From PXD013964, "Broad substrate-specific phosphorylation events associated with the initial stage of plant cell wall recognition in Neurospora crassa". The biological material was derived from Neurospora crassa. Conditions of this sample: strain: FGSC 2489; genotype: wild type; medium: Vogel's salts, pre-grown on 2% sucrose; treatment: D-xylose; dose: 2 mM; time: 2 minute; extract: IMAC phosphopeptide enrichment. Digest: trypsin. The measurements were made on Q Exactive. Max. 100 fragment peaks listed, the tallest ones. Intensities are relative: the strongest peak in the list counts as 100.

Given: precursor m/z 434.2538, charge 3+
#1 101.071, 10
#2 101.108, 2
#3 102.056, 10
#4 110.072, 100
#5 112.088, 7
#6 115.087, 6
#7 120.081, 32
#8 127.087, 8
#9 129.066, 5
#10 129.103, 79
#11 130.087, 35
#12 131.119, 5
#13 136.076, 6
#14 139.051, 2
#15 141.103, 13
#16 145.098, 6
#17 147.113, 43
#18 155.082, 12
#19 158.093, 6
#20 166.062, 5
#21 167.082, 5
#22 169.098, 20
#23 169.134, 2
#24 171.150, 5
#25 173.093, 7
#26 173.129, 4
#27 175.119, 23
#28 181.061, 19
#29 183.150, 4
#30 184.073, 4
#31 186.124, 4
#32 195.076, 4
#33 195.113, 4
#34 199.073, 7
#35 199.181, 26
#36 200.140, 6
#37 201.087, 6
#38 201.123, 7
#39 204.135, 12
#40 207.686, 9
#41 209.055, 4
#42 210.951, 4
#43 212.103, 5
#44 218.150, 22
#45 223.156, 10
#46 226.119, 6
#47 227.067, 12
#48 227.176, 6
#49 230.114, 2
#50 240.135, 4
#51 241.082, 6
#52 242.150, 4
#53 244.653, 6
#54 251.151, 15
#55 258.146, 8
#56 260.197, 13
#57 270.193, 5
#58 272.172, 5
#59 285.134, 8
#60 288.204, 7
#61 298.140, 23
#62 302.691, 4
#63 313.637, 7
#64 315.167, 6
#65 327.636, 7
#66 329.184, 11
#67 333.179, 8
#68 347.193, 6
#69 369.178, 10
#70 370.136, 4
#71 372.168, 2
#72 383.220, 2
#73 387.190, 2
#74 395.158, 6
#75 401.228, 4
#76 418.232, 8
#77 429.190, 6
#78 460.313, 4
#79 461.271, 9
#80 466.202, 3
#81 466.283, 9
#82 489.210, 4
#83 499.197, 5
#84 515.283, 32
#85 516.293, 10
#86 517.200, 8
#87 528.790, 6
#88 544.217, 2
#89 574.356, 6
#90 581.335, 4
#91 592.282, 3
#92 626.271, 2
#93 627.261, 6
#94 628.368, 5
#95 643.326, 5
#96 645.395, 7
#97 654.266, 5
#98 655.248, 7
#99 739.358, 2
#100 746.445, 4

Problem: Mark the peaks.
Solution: y1 +K 147.113, y2 +G 204.135, y3 +E 333.179, y4 +K 461.271, y5 +I 574.356, y6 +A 645.395, y7 +T 746.445, b2 +LL 227.176, y1-H2O 129.103, y1-NH3 130.087, y2-H2O 186.124, y3-H2O 315.167, y6-NH3 628.368, y10-H2O²⁺ 528.790, a2 199.181, immonium Q 101.071, immonium K 101.108, immonium E 102.056

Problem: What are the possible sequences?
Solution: LLQEATAIKEGK
Posterior probability: 99%

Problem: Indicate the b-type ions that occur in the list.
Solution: b2.

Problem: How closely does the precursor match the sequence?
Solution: The mass error is -0.2 ppm, as the calculated m/z is 434.2539.